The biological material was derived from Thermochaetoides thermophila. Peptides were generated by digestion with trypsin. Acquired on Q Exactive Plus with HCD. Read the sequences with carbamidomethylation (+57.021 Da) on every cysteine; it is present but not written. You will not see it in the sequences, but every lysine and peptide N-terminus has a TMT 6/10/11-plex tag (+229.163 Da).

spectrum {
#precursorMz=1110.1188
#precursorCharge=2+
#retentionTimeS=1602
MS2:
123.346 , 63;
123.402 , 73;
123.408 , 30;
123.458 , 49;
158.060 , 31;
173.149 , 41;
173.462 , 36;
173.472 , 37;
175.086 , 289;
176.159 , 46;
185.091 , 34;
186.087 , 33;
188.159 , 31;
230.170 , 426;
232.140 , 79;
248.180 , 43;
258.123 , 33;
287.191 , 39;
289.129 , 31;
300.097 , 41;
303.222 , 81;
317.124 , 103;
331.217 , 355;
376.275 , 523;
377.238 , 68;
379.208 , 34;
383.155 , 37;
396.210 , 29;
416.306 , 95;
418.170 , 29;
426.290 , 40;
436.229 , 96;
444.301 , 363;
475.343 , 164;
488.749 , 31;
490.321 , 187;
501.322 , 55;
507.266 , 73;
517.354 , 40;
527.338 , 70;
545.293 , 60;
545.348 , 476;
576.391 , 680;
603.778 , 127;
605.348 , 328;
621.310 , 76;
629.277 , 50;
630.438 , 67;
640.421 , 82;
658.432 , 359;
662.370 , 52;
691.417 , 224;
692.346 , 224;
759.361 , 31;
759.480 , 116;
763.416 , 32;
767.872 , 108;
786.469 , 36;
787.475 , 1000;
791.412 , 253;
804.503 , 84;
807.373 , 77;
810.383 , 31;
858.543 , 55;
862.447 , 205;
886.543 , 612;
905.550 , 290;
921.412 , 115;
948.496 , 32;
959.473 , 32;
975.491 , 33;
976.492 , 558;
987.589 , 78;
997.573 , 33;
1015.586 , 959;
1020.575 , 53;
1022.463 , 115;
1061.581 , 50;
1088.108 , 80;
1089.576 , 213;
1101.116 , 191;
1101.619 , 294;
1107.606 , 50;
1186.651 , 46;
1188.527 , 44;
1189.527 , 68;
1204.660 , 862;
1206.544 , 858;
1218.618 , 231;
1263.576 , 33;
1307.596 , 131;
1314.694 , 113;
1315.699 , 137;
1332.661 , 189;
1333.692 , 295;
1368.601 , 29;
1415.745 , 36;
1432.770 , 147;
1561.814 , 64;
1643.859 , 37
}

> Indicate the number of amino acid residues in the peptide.
Peptide length = 16 residues.

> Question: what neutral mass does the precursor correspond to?
2218.223 Da, i.e. (m/z − 1.00728) × 2.

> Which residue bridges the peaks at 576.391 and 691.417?
They sit 115.026 apart, and that matches aspartate (D) (residue mass 115.027).

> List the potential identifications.
TITLEVEPSDTIDTVK
Confidence: 99%

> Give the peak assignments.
{"376.28": "y1", "475.34": "y2", "576.39": "y3", "691.42": "y4", "804.50": "y5", "905.55": "y6", "1020.58": "y7", "1107.61": "y8", "1204.66": "y9", "1333.69": "y10", "1432.77": "y11", "1561.81": "y12", "331.22": "b1", "444.30": "b2", "545.35": "b3", "658.43": "b4", "787.48": "b5", "886.54": "b6", "1015.59": "b7", "1314.69": "b10", "1415.75": "b11", "1643.86": "b13", "1186.65": "y9-H2O", "1315.70": "y10-H2O", "426.29": "b2-H2O", "527.34": "b3-H2O", "640.42": "b4-H2O", "997.57": "b7-H2O", "303.22": "a1", "416.31": "a2", "517.35": "a3", "630.44": "a4", "759.48": "a5", "858.54": "a6", "987.59": "a7", "1101.12": "parent-H2O++", "1101.62": "parent-NH3++", "185.09": "int(PS)", "629.28": "int(PSDTID)", "230.17": "intact tag"}

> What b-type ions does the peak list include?
b1, b2, b3, b4, b5, b6, b7, b10, b11 and b13.

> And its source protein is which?
40S ribosomal protein S27a-like protein (CTHT_0018840, G0S2X5, Chaetomium thermophilum), residues 12 to 27.

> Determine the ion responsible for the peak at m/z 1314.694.
m/z 1314.694, ion b10, the first 10 residues (TITLEVEPSD), charge 1+.

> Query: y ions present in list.
y1, y2, y3, y4, y5, y6, y7, y8, y9, y10, y11 and y12.